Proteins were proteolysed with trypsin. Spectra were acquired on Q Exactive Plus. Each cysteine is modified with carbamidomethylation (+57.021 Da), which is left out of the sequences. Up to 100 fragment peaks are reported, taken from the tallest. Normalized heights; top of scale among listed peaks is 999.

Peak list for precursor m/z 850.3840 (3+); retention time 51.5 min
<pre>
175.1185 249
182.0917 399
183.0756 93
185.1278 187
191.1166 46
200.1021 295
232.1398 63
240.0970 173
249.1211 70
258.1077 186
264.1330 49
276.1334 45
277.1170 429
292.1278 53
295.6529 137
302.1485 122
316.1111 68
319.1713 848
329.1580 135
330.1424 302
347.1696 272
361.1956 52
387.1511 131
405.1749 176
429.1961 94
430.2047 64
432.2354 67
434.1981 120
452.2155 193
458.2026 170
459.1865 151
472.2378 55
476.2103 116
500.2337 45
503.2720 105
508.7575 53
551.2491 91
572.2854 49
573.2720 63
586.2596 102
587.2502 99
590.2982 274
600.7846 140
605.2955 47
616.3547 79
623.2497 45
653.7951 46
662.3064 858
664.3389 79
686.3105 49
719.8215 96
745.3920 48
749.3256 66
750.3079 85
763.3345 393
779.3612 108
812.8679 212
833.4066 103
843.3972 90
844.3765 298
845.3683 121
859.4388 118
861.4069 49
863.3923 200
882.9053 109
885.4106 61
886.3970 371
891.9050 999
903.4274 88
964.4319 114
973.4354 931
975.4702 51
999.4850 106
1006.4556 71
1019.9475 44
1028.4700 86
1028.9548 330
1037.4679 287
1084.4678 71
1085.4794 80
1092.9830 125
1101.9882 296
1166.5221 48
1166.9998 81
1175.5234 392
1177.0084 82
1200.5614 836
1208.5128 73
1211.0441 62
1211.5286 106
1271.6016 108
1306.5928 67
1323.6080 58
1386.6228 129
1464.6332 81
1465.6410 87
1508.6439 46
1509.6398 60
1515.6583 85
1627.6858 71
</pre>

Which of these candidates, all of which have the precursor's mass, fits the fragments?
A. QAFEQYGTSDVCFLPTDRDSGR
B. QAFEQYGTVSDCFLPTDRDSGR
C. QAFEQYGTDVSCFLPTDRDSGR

B, QAFEQYGTVSDCFLPTDRDSGR.

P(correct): 99%
Peak labels: 175.1185 y1; 182.0917 b2-H2O; 183.0756 b2-NH3; 200.1021 b2; 232.1398 y2; 240.0970 int. EQ-H2O; 249.1211 int. FE-CO; 258.1077 int. EQ; 264.1330 int. QY-CO; 277.1170 int. FE; 292.1278 int. QY; 295.6529 y5^2; 302.1485 y3-NH3; 319.1713 y3; 329.1580 b3-H2O; 330.1424 b3-NH3; 347.1696 b3; 405.1749 int. FEQ; 434.1981 y4; 452.2155 y8^2; 458.2026 b4-H2O; 459.1865 b4-NH3; 476.2103 b4; 508.7575 y9^2; 572.2854 y5-H2O; 573.2720 y5-NH3; 586.2596 b5-H2O; 587.2502 b5-NH3; 590.2982 y5; 653.7951 y11-NH3^2; 662.3064 y11^2; 719.8215 y12^2; 749.3256 b6-H2O; 750.3079 b6-NH3; 763.3345 y13^2; 812.8679 y14^2; 844.3765 precursor-H2O^3; 863.3923 y15^2; 882.9053 y16-H2O^2; 885.4106 y8-H2O; 886.3970 y8-NH3; 891.9050 y16^2; 903.4274 y8; 964.4319 y17-H2O^2; 973.4354 y17^2; 999.4850 y9-NH3; 1006.4556 b9-H2O; 1028.9548 y18-NH3^2; 1037.4679 y18^2; 1092.9830 y19-H2O^2; 1101.9882 y19^2; 1166.5221 y20-H2O^2; 1166.9998 y20-NH3^2; 1175.5234 y20^2; 1208.5128 b11-H2O; 1211.0441 y21^2; 1323.6080 y11; 1508.6439 y13-NH3; 1509.6398 y13-NH3 13C